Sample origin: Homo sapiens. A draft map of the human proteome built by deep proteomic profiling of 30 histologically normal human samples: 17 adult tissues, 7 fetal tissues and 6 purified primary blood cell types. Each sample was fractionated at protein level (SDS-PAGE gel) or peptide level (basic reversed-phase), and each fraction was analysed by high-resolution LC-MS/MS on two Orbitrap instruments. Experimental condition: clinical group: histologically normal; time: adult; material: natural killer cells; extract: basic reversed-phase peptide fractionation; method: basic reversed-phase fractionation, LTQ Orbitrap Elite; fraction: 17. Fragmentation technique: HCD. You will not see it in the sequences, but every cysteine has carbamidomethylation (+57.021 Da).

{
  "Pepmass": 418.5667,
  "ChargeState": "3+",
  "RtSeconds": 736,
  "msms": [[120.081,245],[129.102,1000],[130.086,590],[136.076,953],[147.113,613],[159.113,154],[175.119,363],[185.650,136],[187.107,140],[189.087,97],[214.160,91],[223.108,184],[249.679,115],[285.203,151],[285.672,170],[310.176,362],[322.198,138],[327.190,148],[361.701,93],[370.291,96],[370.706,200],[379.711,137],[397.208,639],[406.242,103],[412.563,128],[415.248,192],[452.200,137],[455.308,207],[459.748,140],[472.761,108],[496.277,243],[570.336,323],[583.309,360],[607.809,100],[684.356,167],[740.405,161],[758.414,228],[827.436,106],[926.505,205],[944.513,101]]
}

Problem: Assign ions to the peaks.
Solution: 147.113: y1 | 310.176: y2 | 397.208: y3 | 496.277: y4 | 583.309: y5 | 684.356: y6 | 285.203: b2 | 455.308: b4 | 570.336: b5 | 285.672: b5++ | 758.414: b7 | 379.711: b7++ | 944.513: b9 | 472.761: b9++ | 129.102: y1-H2O | 130.086: y1-NH3 | 327.190: b6-H2O++ | 740.405: b7-H2O | 370.706: b7-H2O++ | 926.505: b9-H2O | 370.291: a3 | 412.563: p-H2O+++ | 159.113: internal SV-CO | 187.107: internal SV | 189.087: internal TS | 136.076: imm. Y

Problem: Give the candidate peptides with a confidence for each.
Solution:
#1 RKIGDTSVSYK	99%

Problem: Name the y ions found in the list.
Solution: y1, y2, y3, y4, y5 and y6.

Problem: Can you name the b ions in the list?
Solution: b2, b4, b5, b7 and b9.

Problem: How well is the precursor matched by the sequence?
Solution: The m/z calculates to 418.5665, so the error is +0.6 ppm.